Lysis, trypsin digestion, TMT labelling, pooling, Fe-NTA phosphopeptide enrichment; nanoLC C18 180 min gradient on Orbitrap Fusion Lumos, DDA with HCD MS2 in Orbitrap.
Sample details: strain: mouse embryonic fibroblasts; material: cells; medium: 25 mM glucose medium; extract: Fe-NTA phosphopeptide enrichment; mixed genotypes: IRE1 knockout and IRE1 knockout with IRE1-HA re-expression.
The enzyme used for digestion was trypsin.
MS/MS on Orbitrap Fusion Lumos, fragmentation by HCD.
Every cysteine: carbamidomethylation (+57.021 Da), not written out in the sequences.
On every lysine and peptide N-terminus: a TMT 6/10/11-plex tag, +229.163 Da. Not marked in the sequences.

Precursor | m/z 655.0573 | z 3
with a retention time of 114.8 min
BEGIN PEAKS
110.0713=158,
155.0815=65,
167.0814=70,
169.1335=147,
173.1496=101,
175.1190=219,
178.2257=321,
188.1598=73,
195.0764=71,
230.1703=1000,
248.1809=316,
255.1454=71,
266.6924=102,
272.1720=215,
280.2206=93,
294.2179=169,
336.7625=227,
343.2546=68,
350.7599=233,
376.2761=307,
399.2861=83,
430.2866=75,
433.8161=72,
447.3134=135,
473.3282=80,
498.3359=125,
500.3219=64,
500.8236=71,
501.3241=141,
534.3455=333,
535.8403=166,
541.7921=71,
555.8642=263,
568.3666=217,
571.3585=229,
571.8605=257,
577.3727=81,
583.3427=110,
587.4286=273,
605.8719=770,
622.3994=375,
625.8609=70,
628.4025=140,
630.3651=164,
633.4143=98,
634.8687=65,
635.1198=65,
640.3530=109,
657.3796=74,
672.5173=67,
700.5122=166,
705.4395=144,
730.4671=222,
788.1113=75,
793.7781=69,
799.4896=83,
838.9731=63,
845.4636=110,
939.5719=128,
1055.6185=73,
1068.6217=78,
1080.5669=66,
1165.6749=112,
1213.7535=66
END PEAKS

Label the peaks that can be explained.
ion	m/z
y1	376.2761
y2	447.3134
y3	534.3455
y4	633.4143
y5	730.4671
b1	587.4286
b1++	294.2179
b2	700.5122
b2++	350.7599
b3++	399.2861
b5++	498.3359
y2-NH3	430.2866
y6-H3PO4	799.4896
y9-H3PO4	1068.6217
y10-H3PO4	1165.6749
y10-H3PO4++	583.3427
b7-H3PO4++	568.3666
a2	672.5173
prec-H3PO4+++	622.3994
whole tag	230.1703

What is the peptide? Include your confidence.
#1 KLPPTAS[Phospho]PVSAK: 0.99

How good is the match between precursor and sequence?
That is an error of -1.2 ppm, since the calculated m/z is 655.0581.

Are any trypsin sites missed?
missed=1; after K1.

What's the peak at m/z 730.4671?
m/z: 730.4671 | Ion: y5 | Description: the last 5 residues (PVSAK), charge 1+

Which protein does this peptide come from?
Protein deacetylase HDAC6 (Hdac6, Q9Z2V5), residues 853 to 864.